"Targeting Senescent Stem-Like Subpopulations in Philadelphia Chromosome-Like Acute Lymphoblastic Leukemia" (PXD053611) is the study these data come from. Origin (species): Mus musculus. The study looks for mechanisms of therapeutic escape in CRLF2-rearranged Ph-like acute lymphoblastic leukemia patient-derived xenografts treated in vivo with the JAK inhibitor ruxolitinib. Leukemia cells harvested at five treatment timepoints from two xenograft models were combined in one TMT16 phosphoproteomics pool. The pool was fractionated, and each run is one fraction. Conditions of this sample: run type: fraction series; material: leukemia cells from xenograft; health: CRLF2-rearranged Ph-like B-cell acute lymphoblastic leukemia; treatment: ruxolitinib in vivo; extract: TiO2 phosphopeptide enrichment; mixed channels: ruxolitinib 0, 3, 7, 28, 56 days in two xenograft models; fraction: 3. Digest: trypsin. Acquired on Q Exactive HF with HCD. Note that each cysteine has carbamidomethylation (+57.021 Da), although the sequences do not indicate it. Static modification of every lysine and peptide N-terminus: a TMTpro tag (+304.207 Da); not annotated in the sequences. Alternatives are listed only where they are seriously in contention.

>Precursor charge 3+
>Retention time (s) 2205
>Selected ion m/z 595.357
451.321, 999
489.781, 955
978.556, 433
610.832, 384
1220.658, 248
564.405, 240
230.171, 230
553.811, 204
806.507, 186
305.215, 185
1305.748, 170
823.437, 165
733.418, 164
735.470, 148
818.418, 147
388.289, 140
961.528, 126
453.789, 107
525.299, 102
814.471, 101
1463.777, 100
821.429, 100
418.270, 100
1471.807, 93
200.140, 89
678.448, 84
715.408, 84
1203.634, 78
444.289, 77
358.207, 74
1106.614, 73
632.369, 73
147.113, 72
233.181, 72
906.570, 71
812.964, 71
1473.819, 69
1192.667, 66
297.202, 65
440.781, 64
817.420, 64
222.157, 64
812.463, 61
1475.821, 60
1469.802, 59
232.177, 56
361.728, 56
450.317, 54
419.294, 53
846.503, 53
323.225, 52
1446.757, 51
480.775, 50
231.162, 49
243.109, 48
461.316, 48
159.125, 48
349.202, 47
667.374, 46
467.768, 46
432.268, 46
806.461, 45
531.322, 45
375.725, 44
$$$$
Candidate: RSTTLDAGNIK
Reliability: 0.99
Could also be: none
Mods: only the fixed ones
Monoisotopic mass: 1783.0449 Da
Share of listed intensity explained: 63%
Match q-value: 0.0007
Protein: Pre-mRNA-processing factor 40 homolog A (Prpf40a, Q9R1C7)
Position in protein: 704-714
Precursor neutral mass: 1783.049 Da
Labelled peaks:
- y1, 451.321
- b6++, 489.781
- b6, 978.556
- b9++, 610.832
- b9, 1220.658
- y2, 564.405
- b8++, 553.811
- y5, 806.507
- cleaved tag, 305.215
- b4-NH3, 733.418
- y4, 735.470
- b6-NH3, 961.528
- b7++, 525.299
- y3, 678.448
- b9-NH3, 1203.634
- b8, 1106.614
- b3-NH3, 632.369
- a9, 1192.667
- b5-NH3, 846.503
- b6-H2O++, 480.775
- b1++, 231.162
- int AGN, 243.109
- b1, 461.316
- b10++, 667.374
- b5++, 432.268
- b2-NH3, 531.322
- b4++, 375.725